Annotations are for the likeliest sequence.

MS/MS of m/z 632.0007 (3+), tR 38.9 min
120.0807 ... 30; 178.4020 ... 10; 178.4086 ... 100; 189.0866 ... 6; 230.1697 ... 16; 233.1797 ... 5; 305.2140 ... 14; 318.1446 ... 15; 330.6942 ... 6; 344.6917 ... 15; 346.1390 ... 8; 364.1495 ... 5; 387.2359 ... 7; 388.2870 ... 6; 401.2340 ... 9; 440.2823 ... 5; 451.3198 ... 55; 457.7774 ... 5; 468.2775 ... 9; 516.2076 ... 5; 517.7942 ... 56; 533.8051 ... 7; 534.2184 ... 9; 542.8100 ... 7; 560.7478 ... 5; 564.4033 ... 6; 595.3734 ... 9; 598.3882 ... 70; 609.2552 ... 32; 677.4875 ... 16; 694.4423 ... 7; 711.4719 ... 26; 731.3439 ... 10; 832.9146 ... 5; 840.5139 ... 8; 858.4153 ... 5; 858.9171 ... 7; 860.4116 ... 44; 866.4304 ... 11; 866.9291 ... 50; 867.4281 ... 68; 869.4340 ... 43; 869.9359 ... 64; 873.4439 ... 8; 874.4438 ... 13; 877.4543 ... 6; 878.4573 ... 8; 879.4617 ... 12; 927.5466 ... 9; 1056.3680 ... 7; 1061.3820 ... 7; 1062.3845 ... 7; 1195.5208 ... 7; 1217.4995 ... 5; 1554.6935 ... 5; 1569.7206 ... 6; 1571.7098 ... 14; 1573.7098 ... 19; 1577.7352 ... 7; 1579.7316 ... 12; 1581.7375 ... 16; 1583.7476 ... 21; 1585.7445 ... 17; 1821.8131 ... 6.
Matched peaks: 451.3198 y1 | 564.4033 y2 | 677.4875 y3 | 517.7942 y6²⁺ | 468.2775 b1 | 860.4116 b4 | 1217.4995 b7 | 440.2823 a1 | 305.2140 cleaved tag
Assignment: (tmtpro)-YYNDYGDIIK(tmtpro) with a sodium ion in place of a proton (+21.982 Da) (unlocalised) [probable, 90%]
Neutral mass: 1892.980 Da

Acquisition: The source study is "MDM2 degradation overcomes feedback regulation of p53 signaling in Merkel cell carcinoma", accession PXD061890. The sample material stems from Homo sapiens. Protease: trypsin. Mass spectrometer: Orbitrap Fusion Lumos. Fragmentation method: HCD.